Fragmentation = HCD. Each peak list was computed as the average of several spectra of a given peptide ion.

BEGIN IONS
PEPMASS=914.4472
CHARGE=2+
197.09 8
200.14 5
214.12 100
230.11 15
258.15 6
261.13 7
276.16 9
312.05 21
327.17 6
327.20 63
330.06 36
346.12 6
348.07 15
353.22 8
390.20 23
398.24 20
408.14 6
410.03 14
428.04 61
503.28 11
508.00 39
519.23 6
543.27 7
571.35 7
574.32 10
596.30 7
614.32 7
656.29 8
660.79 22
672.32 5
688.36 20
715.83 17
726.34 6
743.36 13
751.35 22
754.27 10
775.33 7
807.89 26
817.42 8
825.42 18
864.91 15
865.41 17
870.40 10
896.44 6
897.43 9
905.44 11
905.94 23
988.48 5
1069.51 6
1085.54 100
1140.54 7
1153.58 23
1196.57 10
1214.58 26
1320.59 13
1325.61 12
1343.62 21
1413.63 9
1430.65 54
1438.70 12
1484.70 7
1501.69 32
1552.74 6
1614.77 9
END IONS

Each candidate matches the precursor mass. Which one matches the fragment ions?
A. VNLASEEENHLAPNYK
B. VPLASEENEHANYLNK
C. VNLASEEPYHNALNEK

(C)
b and y ions with a match: 17 for A, 2 for B and 27 for C.

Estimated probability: 99%
Ion assignments:
197.09 b2-NH3+
214.12 b2+
258.15 y2-H2O+
261.13 int. PY
276.16 y2+
327.20 b3+
346.12 int. SEE
390.20 y3+
398.24 b4+
503.28 y4+
543.27 y9++
574.32 y5+
596.30 b6-H2O+
614.32 b6+
672.32 y11++
688.36 y6+
715.83 y12++
726.34 b7-NH3+
743.36 b7+
751.35 y13++
807.89 y14++
825.42 y7+
864.91 y15++
865.41 y15++ iso1
905.44 parent-H2O++
905.94 parent-NH3++
988.48 y8+
1085.54 y9+
1196.57 y10-H2O+
1214.58 y10+
1325.61 b12+
1343.62 y11+
1413.63 y12-NH3+
1430.65 y12+
1438.70 b13+
1501.69 y13+
1552.74 b14+
1614.77 y14+